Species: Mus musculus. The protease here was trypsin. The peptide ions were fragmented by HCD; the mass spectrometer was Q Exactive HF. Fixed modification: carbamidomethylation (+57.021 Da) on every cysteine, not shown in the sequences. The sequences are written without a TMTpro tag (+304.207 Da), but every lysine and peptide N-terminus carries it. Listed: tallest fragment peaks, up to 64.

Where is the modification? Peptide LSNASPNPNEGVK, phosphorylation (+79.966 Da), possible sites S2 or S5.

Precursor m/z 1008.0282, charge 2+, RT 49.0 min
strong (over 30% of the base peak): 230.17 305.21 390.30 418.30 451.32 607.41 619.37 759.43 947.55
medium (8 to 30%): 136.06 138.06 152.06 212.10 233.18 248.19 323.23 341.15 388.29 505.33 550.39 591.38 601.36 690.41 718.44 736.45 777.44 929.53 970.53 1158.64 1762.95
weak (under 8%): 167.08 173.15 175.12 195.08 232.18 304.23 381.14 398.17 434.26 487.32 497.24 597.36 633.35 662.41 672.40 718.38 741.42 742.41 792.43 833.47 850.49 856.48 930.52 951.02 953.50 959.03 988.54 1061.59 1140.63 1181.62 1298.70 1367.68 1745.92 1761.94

Placement on S5 fits b2 at 505.33, b3 at 619.37 and b4 at 690.41; placement on S2 does not. Assigned site S5: LSNAS[+79.9663]PNPNEGVK.

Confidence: 99%
Peaks accounted for: 451.32: y1 | 550.39: y2 | 607.41: y3 | 736.45: y4 | 850.49: y5 | 947.55: y6 | 1061.59: y7 | 1158.64: y8 | 418.30: b1 | 505.33: b2 | 619.37: b3 | 690.41: b4 | 718.44: y4-H2O | 833.47: y5-NH3 | 929.53: y6-H2O | 930.52: y6-NH3 | 1140.63: y8-H2O | 1298.70: y10-H3PO4 | 487.32: b2-H2O | 601.36: b3-H2O | 672.40: b4-H2O | 759.43: b5-H3PO4 | 856.48: b6-H3PO4 | 970.53: b7-H3PO4 | 1181.62: b9-H3PO4 | 1367.68: b11-H3PO4 | 390.30: a1 | 591.38: a3 | 662.41: a4 | 959.03: p-H3PO4 2+ | 212.10: int. PN | 341.15: int. PNE | 398.17: int. PNEG | 497.24: int. PNEGV | 305.21: whole tag